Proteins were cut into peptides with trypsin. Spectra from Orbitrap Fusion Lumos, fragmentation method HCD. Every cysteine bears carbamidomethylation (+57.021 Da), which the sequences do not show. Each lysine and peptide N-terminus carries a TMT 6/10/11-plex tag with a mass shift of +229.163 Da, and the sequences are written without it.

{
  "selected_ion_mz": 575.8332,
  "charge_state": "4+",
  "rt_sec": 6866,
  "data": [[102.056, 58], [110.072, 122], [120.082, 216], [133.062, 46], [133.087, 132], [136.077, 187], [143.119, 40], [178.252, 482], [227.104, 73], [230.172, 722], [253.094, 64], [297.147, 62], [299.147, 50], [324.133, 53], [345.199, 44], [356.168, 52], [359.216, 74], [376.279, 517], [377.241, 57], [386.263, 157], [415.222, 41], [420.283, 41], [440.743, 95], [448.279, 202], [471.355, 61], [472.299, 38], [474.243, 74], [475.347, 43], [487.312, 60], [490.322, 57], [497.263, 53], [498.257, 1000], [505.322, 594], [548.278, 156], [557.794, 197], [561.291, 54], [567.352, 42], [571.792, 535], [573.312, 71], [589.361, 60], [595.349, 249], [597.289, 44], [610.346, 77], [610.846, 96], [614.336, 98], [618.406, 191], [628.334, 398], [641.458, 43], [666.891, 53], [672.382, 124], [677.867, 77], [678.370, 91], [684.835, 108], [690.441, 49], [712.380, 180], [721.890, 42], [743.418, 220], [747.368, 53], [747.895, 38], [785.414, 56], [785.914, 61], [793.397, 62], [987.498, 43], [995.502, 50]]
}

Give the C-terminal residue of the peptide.
Glutamate, symbol E.

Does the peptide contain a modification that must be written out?
No modifications to list.

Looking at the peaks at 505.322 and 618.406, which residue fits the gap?
The match is leucine or isoleucine (L/I): gap 113.084, residue mass 113.084.

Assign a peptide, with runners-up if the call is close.
#1 EDVVAHDFLVSAGLIKE (99%)

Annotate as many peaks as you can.
immonium E = 102.056; immonium H = 110.072; immonium F = 120.082; tag ion = 230.172; int HD = 253.094; int AHD = 324.133; b1 = 359.216; b6²⁺ = 440.743; int IK = 471.355; b2 = 474.243; y2-H2O = 487.312; b7²⁺ = 498.257; y2 = 505.322; b8²⁺ = 571.792; b3 = 573.312; y3 = 618.406; b9²⁺ = 628.334; int GLIK = 641.458; b4 = 672.382; b10²⁺ = 677.867; b10²⁺ isotope = 678.370; b11-H2O²⁺ = 712.380; b5 = 743.418; b12-H2O²⁺ = 747.895; b13²⁺ = 785.414; b13²⁺ isotope = 785.914; b7 = 995.502

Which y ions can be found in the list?
y2 and y3.